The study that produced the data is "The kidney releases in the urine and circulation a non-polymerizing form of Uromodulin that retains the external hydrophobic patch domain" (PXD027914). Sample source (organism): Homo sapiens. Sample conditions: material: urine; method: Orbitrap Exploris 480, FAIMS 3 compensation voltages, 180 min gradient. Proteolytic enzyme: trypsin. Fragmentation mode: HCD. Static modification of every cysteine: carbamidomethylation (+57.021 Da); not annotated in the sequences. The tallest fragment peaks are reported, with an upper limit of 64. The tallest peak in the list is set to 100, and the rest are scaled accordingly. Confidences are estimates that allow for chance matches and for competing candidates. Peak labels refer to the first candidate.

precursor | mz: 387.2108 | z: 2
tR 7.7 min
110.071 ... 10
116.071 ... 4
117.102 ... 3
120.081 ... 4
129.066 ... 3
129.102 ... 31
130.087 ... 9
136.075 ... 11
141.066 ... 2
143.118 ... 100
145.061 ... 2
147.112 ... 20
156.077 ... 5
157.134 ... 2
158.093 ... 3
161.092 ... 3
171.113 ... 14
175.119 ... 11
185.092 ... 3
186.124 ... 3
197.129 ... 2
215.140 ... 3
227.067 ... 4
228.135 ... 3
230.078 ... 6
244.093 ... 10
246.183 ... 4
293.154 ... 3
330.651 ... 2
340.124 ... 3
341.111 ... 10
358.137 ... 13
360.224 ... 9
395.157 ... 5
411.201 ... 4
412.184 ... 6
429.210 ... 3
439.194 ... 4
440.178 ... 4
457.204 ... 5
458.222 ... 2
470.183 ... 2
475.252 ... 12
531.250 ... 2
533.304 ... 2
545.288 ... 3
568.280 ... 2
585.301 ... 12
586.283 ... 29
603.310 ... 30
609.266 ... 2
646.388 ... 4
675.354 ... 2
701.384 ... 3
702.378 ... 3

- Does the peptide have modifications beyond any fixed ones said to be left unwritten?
  Nope.

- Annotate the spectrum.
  {"y1 +K": 147.112, "y2 +V": 246.183, "y3 +N": 360.224, "y4 +D": 475.252, "y5 +Q": 603.310, "y6 +V": 702.378, "b2 +AV": 171.113, "y1-H2O": 129.102, "y1-NH3": 130.087, "y4-NH3": 458.222, "y5-H2O": 585.301, "y5-NH3": 586.283, "y5-H2O(2+)": 293.154, "a2": 143.118, "internal-VQ": 228.135, "internal-DN": 230.078, "internal-QD": 244.093, "internal-QDN": 358.137, "internal-VQDN": 457.204}

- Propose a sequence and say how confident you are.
  AVQDNVK, probability 0.99

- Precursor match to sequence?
  Theory gives m/z 387.2112; the error is then -1.1 ppm.

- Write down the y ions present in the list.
  y1, y2, y3, y4, y5 and y6.